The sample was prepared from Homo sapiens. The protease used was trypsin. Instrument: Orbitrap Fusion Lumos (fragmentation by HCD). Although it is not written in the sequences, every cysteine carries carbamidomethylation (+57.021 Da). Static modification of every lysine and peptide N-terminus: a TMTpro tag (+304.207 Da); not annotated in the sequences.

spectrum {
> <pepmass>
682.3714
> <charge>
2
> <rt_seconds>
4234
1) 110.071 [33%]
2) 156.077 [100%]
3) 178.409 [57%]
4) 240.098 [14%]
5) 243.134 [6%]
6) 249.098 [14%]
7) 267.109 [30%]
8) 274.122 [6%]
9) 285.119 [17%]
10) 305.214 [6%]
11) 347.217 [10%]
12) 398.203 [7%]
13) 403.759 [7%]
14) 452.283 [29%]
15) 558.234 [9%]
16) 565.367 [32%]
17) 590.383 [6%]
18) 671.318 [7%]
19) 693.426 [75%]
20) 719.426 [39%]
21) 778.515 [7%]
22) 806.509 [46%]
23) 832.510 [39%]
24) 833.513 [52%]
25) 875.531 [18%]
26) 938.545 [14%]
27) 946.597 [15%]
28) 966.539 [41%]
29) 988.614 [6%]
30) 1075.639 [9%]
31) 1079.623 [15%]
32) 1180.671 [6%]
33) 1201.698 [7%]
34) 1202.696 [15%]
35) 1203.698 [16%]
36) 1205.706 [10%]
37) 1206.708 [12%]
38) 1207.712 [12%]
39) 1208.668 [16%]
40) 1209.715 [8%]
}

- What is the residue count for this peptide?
  A total of 8 residues.

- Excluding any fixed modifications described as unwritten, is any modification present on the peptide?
  Negative.

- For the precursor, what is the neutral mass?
  Mass (neutral) 1362.728 Da, computed as (m/z − 1.00728) × 2.

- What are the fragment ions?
  110.071: immonium H, 156.077: y1, 243.134: int(LE), 267.109: y2-H2O, 274.122: int(LC), 285.119: y2, 305.214: cleaved tag, 398.203: y3, 452.283: b1, 558.234: y4, 565.367: b2, 671.318: y5, 693.426: b3, 778.515: a4, 806.509: b4, 938.545: a5, 966.539: b5, 1079.623: b6, 1180.671: a7, 1208.668: b7

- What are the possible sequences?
  * FLQLCLEH (prob. 99%)

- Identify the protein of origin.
  Protein Smaug homolog 1 (SAMD4A, Q9UPU9), residues 40 to 47; number of other genes with the same peptide: 1.

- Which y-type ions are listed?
  y1, y2, y3, y4 and y5.

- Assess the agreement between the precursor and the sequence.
  Calculation gives m/z 682.3718, hence an error of -0.6 ppm.